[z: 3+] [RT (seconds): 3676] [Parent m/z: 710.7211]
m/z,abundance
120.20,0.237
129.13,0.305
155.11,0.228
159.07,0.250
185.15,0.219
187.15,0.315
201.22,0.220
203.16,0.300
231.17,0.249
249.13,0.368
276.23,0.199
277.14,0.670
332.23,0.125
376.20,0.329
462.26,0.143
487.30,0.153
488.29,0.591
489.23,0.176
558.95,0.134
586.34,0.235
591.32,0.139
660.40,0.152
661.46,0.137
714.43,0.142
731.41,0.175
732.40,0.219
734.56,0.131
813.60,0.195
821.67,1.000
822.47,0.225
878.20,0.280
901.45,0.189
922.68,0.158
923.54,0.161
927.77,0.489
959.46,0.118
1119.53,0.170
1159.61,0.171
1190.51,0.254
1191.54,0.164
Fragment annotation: 276.23 [y2 +EK], 462.26 [y4 +AD], 821.67 [y14 2+], 878.20 [y15 2+ +I], 927.77 [y16 2+ +V], 277.14 [b2 +FE], 376.20 [b3 +V], 586.34 [b5 +IP], 129.13 [y1-H2O], 249.13 [a2], 714.43 [b6 or b12 2+]
Assignment: FEVIPQSIRLEDLKADEK
Confidence in the match: probable
Competing matches: nothing close
Modified residues: none
Monoisotopic mass: 2129.1368 Da
Precursor mass error: +2.2 ppm
Explained intensity: 41%
Bonds covered: 6 of 17
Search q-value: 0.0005
Protein's organism: Homo sapiens
Measured neutral mass: 2129.141 Da

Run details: Sampled organism(s): Homo sapiens. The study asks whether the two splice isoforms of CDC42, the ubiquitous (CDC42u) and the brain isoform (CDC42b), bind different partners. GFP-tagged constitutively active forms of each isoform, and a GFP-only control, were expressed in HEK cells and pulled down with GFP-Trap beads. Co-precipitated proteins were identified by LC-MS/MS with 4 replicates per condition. Experimental condition: strain: HEK; material: cell lysate; extract: GFP-Trap immunoprecipitation, on-bead trypsin/LysC digest; time: 2 days after transfection. The digestion used trypsin. MS/MS on Orbitrap Fusion, fragmentation by HCD. Fragment m/z values are accurate only to about 0.5.